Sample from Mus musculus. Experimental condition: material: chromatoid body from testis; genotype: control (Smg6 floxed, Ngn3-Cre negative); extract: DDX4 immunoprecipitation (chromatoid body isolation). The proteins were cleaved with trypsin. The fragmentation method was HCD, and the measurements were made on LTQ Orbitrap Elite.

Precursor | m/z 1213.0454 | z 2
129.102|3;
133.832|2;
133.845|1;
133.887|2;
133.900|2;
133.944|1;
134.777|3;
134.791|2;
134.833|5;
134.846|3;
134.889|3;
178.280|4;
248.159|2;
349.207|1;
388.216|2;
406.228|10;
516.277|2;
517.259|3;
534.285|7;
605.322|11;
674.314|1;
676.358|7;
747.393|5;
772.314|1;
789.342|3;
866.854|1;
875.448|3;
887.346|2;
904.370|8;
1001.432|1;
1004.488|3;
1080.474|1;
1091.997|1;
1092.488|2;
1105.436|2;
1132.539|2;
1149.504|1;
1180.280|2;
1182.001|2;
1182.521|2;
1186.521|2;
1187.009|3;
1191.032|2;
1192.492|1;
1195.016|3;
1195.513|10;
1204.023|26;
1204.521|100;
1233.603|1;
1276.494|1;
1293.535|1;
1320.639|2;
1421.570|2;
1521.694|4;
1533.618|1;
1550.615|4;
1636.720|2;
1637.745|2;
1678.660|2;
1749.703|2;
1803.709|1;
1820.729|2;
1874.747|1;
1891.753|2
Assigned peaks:
ion	m/z
y2 +TK	248.159
y3 +T	349.207
y4 +G	406.228
y5 +Q	534.285
y6 +A	605.322
y7 +A	676.358
y8 +A	747.393
y9 +Q	875.448
y10 +E	1004.488
y11 +Q	1132.539
y12 +T	1233.603
y13 +S	1320.639
y15 +SN	1521.694
y16 +D	1636.720
y21^2	1091.997
b6	674.314
b7 +D	789.342
b8 +D	904.370
b10 +SN	1105.436
b11 +S	1192.492
b12 +T	1293.535
b13 +Q	1421.570
b14 +E	1550.615
b15 +Q	1678.660
b16 +A	1749.703
b17 +A	1820.729
b18 +A	1891.753
y1-H2O	129.102
y4-H2O	388.216
y5-H2O	516.277
y5-NH3	517.259
b7-NH3	772.314
b8-NH3	887.346
b12-NH3	1276.494
b14-NH3	1533.618
b16-NH3^2	866.854
b17-NH3	1803.709
b18-NH3	1874.747
b19-H2O^2	1001.432
b21-H2O^2	1080.474
precursor-H2O^2	1204.023
precursor-NH3^2	1204.521
Call: QNTSSRDDSNSTQEQAAAQGTTK
Certainty: 0.99
Close rivals: none
Chemical formula: C92H153N33O44
Monoisotopic mass: 2424.0749 Da
Error: +0.5 ppm
Matched intensity: 80%
Bond coverage: 16 of 22
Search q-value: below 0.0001
From protein: HIRA-interacting protein 3 (Hirip3, Q8BLH7)
Protein's organism: Mus musculus
Precursor neutral mass: 2424.076 Da
Stretches of unproven order: Q1-N2, T3-R6, S9-N10, T22-K23